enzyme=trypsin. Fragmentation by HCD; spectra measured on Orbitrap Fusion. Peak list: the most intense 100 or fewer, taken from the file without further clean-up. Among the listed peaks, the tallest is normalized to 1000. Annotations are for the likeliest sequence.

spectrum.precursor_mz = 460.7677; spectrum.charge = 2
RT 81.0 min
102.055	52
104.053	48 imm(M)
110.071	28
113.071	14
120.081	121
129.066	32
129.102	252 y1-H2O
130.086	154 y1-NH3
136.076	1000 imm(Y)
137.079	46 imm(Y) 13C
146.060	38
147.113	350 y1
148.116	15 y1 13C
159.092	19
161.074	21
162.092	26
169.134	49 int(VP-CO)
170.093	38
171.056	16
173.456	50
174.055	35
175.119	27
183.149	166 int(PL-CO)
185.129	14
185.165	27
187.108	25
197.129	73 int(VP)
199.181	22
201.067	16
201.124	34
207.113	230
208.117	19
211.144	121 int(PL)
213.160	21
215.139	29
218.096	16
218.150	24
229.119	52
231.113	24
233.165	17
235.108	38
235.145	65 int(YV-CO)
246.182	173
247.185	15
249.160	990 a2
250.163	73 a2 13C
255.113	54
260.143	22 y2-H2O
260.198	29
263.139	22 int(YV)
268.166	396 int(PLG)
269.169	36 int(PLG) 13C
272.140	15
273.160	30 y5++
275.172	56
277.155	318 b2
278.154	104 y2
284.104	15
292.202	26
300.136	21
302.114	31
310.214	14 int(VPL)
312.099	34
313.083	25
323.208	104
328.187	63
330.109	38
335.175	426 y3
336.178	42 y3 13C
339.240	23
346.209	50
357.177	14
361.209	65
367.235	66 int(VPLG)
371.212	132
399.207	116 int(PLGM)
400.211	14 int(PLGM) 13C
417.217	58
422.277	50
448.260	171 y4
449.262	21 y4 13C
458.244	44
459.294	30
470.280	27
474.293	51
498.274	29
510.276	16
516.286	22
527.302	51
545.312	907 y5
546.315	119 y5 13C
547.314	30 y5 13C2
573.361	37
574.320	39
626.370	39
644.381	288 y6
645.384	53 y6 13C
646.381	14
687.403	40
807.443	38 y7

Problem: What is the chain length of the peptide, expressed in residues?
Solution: Length: 8 residues.

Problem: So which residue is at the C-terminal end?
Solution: K = lysine.

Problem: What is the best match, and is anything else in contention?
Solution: LYVPLGMK
Certainty: 0.99

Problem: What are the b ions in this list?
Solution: b2.